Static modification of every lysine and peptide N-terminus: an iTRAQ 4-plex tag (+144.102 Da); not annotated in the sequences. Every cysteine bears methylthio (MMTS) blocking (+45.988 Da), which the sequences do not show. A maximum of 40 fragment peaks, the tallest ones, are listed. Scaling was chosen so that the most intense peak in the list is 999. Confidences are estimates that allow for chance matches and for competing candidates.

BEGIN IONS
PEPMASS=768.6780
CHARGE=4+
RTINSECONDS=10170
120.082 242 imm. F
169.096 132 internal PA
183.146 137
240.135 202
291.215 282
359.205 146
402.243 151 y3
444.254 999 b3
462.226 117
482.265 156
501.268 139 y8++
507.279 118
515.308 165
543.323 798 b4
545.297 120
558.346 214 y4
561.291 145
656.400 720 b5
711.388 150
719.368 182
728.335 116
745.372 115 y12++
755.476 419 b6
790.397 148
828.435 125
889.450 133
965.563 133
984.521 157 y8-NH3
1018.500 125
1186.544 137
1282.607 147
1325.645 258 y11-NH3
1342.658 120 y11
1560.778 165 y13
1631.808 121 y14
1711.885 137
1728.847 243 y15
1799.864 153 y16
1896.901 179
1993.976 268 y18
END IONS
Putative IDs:
* LADVLVPLLPPAPAAFPEDQVTDRNLR | fairly high, 90%
Mass error: -3.5 ppm; Share of listed intensity explained: 62%; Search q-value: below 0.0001; Protein match: GTPase Era (era, B7J9K2); Location: 171-197; Measured neutral mass: 3070.683 Da

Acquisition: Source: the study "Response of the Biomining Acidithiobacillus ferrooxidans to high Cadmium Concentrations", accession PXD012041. This one is from Acidithiobacillus ferrooxidans ATCC 53993. Experimental condition: strain: ATCC 53993; material: cells; itraq mix: control (114), adapted to 100 mM CdSO4 (115), 60 min shock in 75 mM CdSO4 (116). Protease used: trypsin. Instrument for these spectra: TripleTOF 5600.